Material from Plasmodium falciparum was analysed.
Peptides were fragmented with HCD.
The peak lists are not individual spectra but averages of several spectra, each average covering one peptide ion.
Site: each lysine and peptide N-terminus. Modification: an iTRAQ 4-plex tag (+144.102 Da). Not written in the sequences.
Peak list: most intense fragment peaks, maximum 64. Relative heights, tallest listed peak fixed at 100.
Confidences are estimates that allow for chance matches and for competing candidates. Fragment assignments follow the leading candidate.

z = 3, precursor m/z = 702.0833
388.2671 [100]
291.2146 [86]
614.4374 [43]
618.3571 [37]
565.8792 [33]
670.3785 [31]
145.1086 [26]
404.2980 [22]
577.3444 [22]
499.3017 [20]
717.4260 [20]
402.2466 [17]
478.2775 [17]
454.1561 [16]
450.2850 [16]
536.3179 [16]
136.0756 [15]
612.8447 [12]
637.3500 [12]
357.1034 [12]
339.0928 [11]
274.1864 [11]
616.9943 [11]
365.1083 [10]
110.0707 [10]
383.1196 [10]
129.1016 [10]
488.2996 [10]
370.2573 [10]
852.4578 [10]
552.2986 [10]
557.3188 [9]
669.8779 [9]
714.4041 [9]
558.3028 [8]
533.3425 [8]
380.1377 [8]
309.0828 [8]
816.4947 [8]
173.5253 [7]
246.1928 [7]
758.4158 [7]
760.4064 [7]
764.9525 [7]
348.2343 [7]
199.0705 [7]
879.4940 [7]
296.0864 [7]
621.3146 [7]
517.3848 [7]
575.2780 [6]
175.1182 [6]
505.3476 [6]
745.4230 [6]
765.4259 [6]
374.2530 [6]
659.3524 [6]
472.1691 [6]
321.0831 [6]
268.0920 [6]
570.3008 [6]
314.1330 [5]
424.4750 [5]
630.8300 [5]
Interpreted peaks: 291.2146: y1+ | 404.2980: y2+ | 517.3848: y3+ | 614.4374: y4+ | 565.8792: y7++ | 478.2775: b3+ | 577.3444: b4+ | 714.4041: b5+ | 274.1864: y1-NH3+ | 450.2850: a3+ | 110.0707: imm(H) | 136.0756: imm(Y) | 145.1086: cleaved tag
Leading candidate: YGIVHMEPFKPIIK 99%
Modifications: only the fixed ones
Calculated mass: 2103.2280 Da
Cleavages seen: 8 of 13